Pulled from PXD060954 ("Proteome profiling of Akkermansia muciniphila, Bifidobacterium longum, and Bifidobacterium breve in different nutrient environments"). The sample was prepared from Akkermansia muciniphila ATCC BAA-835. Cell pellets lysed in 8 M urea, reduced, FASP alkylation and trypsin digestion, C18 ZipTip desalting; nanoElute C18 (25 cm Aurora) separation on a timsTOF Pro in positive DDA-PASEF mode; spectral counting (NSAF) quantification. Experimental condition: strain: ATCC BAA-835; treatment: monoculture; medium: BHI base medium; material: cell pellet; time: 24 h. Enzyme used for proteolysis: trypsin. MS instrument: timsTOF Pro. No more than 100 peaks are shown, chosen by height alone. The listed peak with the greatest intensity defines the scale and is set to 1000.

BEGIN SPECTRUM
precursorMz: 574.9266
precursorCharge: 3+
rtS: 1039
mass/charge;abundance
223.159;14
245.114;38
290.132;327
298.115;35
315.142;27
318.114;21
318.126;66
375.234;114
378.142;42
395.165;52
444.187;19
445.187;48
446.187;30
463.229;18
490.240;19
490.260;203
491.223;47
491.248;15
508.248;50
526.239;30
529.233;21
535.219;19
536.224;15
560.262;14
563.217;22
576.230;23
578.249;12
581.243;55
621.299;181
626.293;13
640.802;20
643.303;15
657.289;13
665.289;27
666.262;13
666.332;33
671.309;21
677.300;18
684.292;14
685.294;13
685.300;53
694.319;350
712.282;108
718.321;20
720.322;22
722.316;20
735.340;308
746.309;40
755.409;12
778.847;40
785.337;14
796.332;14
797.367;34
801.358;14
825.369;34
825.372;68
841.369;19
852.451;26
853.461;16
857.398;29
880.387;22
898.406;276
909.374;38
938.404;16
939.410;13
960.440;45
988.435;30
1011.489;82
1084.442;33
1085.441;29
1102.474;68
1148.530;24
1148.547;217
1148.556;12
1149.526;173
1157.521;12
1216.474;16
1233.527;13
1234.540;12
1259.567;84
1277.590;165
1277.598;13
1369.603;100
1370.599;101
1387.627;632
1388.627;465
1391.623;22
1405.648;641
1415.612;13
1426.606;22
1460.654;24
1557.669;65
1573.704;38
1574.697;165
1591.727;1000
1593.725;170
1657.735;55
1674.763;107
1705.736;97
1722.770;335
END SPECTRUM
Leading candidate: MWQEHLYNMDSLR (confidence 0.99)
Monoisotopic mass: 1721.7654 Da | Mass error: -4.3 ppm | Bonds covered: 10 of 12 | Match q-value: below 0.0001 | From protein: Protein translocase subunit SecA (secA, B2UPV6) | Taxon: Akkermansia muciniphila | Measured neutral mass: 1721.758 Da | Stretches of unproven order: S11-R13
Assigned peaks:
a2	290.132
int(WQ)	315.142
b2	318.126
y3	375.234
int(QEH)	395.165
int(WQE)	444.187
y4	490.260
int(QEHL)	508.248
int(WQEH)	581.243
y5	621.299
b10-NH3^2+	666.262
a5	684.292
a5 iso1	685.294
y11-H2O^2+	694.319
b5	712.282
y6-NH3	718.321
y6	735.340
b6	825.372
y7-H2O	880.387
y7	898.406
a7	960.440
b7	988.435
y8	1011.489
b8	1102.474
y9	1148.556
b9-NH3	1216.474
b9	1233.527
b9 iso1	1234.540
y10-H2O	1259.567
y10	1277.598
y11-H2O	1387.627
y11-H2O iso1	1388.627
y11	1405.648
y12-H2O	1573.704
y12-NH3	1574.697
y12	1591.727
p	1722.770